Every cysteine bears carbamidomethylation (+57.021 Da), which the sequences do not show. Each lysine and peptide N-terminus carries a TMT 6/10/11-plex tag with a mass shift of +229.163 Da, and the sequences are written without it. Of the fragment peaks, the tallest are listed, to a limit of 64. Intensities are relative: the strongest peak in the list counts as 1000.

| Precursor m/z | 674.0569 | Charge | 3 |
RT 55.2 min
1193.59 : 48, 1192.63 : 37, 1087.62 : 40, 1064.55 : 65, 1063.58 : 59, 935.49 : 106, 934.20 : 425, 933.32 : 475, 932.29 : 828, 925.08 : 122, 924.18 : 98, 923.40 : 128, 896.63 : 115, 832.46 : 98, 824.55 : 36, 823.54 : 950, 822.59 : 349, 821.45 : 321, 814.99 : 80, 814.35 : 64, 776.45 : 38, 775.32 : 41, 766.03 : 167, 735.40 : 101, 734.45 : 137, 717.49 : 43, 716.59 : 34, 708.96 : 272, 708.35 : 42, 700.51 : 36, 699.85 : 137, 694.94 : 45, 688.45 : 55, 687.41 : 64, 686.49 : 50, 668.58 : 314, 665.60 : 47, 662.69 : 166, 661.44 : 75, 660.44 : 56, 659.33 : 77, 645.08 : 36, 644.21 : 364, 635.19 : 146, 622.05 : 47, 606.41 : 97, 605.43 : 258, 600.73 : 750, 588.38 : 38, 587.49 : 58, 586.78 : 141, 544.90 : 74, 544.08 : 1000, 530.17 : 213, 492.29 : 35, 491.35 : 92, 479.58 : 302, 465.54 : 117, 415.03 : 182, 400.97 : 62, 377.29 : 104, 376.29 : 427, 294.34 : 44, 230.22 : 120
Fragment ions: y1 at 376.29, y2 at 491.35, y3 at 605.43, y4 at 734.45, y5 at 821.45, y7 at 1063.58, y8 at 1192.63, b1 at 587.49, b2 at 700.51, b3^2+ at 415.03, b4^2+ at 479.58, b5^2+ at 544.08, b6^2+ at 600.73, b7^2+ at 644.21, b7-H2O^2+ at 635.19, y1 isotope at 377.29, y2 isotope at 492.29, y3 isotope at 606.41
Peptide: KLQEELSENDK
Probability: 99%
Also possible: nothing close
Theoretical neutral mass: 2019.1457 Da
Share of listed intensity explained: 40%
Backbone bonds with an ion: 10 of 10
Source protein: Structural maintenance of chromosomes protein 2 (SMC2, O95347)
Residues whose order the peaks leave open: none

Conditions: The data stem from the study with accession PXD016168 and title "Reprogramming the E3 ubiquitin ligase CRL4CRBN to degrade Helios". Species of origin: Homo sapiens. Sample conditions: run type: fraction series; strain: Jurkat; material: cells; health: T-cell acute lymphoblastic leukemia cell line; time: 4 hours; tmt channels: vehicle (DMSO) x3, ALV1 1 µM, ALV2 1 µM; fraction: 7. The proteins underwent trypsin digestion. Recorded with CID fragmentation (instrument: Orbitrap Fusion Lumos). Fragment tolerance: 0.5 m/z.